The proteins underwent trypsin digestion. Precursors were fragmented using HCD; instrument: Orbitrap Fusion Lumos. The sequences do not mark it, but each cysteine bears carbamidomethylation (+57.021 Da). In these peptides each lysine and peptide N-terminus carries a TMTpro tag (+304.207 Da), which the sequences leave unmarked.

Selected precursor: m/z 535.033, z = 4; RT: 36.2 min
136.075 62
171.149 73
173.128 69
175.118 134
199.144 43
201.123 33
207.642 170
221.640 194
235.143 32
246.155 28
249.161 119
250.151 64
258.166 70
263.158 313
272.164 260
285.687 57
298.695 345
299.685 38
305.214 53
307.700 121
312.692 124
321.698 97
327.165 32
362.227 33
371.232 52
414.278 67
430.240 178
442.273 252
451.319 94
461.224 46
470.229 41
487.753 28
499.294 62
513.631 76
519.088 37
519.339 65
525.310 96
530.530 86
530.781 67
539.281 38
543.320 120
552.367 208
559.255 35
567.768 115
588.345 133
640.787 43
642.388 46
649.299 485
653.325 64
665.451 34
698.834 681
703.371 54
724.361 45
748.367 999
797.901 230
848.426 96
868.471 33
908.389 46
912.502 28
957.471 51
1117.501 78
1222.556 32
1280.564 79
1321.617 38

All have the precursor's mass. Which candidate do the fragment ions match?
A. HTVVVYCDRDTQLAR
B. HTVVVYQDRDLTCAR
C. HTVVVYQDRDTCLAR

A fits best. Matched b and y ion counts: 19 for A, 15 for B and 15 for C.

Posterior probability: 99%
Identified fragments:
  136.08 Y immonium
  171.15 internal-VV-CO
  173.13 internal-TV-CO
  175.12 y_1
  199.14 internal-VV
  201.12 internal-TV
  221.64 b_1^2+
  246.16 y_2
  263.16 b_2-H2O^2+
  272.16 b_2^2+
  305.21 tag ion
  312.69 b_3-H2O^2+
  321.70 b_3^2+
  362.23 b_4-H2O^2+
  371.23 b_4^2+
  414.28 a_1
  430.24 y_7^2+
  442.27 b_1
  487.75 y_8^2+
  525.31 b_2-H2O
  530.53 precursor-H2O^4+
  530.78 precursor-NH3^4+
  543.32 b_2
  559.26 y_9-NH3^2+
  567.77 y_9^2+
  588.35 y_5
  640.79 y_10-NH3^2+
  642.39 b_3
  649.30 y_10^2+
  698.83 y_11^2+
  703.37 y_6
  748.37 y_12^2+
  797.90 y_13^2+
  848.43 y_14^2+
  957.47 y_8-NH3
  1117.50 y_9-NH3
  1280.56 y_10-NH3